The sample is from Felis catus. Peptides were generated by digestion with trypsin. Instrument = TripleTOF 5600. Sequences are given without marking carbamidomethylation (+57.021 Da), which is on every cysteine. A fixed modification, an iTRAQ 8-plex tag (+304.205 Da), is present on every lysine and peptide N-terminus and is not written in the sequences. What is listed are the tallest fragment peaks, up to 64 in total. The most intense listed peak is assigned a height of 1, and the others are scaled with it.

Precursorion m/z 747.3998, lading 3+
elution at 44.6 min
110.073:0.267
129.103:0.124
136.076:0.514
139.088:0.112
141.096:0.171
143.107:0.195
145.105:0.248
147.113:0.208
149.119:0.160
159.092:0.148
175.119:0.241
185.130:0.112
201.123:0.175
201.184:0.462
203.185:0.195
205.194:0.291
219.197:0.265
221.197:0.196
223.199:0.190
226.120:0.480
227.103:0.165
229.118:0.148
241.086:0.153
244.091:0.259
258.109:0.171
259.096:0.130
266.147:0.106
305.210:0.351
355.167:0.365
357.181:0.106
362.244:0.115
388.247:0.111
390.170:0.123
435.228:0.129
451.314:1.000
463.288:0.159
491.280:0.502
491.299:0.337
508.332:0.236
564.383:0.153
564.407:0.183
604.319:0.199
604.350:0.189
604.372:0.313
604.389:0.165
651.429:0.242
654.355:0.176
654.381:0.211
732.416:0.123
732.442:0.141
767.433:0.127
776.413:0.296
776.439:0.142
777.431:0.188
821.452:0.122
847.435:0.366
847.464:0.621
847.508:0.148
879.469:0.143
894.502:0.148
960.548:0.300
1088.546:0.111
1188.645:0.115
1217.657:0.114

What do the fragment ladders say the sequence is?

The neutral mass calculated from the precursor m/z 747.3998 and charge 3+ is 2239.178 Da.

For the y series, read from the C-terminus and start from water plus a proton (19.018):
y1 451.314: +432.296 = K(+304.21)
y2 564.407: +113.093 = L/I
y3 651.429: +87.022 = S
y5 894.502: +243.073 = a gap (could be D + Q, or E + N, in either order)
What is left from the last y ion to MH+: 1345.68 = unidentified residues

b ladder (N-terminus first), start = proton (1.007):
b1 491.299: +490.292 = W with the terminal +304.21
b2 604.372: +113.073 = L/I
b3 732.442: +128.070 = Q
b4 847.464: +115.022 = D
b5 960.548: +113.084 = L/I
b7 1217.657: +257.109 = a gap (could be A + W, or E + Q, in either order)

Between the cleavages of b 1217.657 and y 894.502, by the precursor mass: 129.03 = E

So far the sequence reads WLQDL[257.109 Da]E[243.073 Da]SLK, with masses in place of the unread parts. I and L are not distinguished.

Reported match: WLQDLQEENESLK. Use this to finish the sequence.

257.109 Da is QE, whose residues add up to 257.101.
243.073 Da is NE, whose residues add up to 243.086.
Calculated mass 2239.195 Da; observed 2239.178 Da.

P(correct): 0.99
Fragment annotation:
- y1, 451.314
- y2, 564.407
- y3, 651.429
- y5, 894.502
- b1, 491.299
- b2, 604.372
- b3, 732.442
- b4, 847.464
- b5, 960.548
- b7, 1217.657
- a1, 463.288
- int(LQD), 357.181
- immonium W, 159.092